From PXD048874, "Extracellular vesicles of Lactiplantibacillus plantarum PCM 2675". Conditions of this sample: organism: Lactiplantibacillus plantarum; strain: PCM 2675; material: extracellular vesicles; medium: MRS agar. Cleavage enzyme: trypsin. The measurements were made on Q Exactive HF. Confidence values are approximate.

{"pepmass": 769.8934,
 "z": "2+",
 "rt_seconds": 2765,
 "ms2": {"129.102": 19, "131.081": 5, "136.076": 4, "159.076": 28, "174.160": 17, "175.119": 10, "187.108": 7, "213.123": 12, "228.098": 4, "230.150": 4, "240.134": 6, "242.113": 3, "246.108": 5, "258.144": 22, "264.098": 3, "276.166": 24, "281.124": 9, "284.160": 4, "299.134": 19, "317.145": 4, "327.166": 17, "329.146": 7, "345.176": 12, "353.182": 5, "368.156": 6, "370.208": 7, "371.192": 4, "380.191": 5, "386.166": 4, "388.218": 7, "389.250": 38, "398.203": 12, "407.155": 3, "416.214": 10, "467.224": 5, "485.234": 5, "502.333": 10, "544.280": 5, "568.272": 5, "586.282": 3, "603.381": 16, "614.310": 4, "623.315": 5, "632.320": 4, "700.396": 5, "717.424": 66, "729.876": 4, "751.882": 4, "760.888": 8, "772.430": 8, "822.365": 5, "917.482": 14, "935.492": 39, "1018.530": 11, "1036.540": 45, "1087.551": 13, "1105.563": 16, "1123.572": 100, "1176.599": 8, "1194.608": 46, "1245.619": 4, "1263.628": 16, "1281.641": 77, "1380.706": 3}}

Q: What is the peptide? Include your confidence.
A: TGVSASTW[Dioxidation]NTIITR (good, 90%)

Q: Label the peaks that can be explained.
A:
  131.08 a2
  159.08 b2
  175.12 y1
  187.11 int VS
  228.10 int SAS-H2O
  230.15 a3
  240.13 b3-H2O
  246.11 int SAS
  258.14 b3
  276.17 y2
  327.17 b4-H2O
  345.18 b4
  388.22 a5
  389.25 y3
  398.20 b5-H2O
  407.16 int STW[Dioxidation]
  416.21 b5
  485.23 b6-H2O
  502.33 y4
  586.28 b7-H2O
  603.38 y5
  632.32 y11-H2O^2
  700.40 y6-NH3
  717.42 y6
  760.89 prec-H2O^2
  822.37 b8
  917.48 y7-H2O
  935.49 y7
  1018.53 y8-H2O
  1036.54 y8
  1105.56 y9-H2O
  1123.57 y9
  1176.60 y10-H2O
  1194.61 y10
  1245.62 b12-H2O
  1263.63 b12
  1281.64 y11
  1380.71 y12

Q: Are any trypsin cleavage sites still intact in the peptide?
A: No site was missed.